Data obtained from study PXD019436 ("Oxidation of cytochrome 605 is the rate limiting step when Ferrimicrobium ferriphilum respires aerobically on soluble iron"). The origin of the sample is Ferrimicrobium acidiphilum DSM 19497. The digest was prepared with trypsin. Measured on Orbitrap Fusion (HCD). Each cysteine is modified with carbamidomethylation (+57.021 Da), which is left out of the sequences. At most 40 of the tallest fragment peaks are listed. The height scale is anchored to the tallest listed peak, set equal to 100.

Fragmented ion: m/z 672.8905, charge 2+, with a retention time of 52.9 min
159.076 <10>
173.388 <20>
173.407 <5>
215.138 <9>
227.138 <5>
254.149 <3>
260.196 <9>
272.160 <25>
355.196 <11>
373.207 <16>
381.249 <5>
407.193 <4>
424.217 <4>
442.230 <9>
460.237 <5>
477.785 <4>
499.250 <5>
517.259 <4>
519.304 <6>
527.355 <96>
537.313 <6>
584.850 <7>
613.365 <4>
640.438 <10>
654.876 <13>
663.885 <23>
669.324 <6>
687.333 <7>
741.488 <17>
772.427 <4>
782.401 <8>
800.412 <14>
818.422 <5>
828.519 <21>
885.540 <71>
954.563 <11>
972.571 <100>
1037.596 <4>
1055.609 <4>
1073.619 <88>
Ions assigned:
159.076,b(2)
215.138,internal LT
254.149,b(3)-H2O
260.196,y(2)
272.160,b(3)
355.196,b(4)-H2O
373.207,b(4)
381.249,internal IPGL
442.230,b(5)-H2O
460.237,b(5)
477.785,y(10)-H2O++
499.250,b(6)-H2O
517.259,b(6)
527.355,y(5)
537.313,y(11)++
584.850,y(12)-H2O++
613.365,y(13)-H2O++
640.438,y(6)
663.885,precursor-H2O++
687.333,b(8)-H2O
741.488,y(7)
800.412,b(9)-H2O
818.422,b(9)
828.519,y(8)
885.540,y(9)
954.563,y(10)-H2O
972.571,y(10)
1055.609,y(11)-H2O
1073.619,y(11)
What it could be: {"TGLTSGSTIPGLLK": "very high"}
Calculated monoisotopic mass: 1343.7660 Da | Mass error: +0.3 ppm | Matched intensity: 88% | Backbone bonds with an ion: 9 of 13 | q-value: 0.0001 | From protein: N,N-dimethylformamidase beta subunit-like C-terminal domain-containing protein (FEAC_25180, A0A0D8FRJ6) | Location: 422-435 | Protein's organism: Ferrimicrobium acidiphilum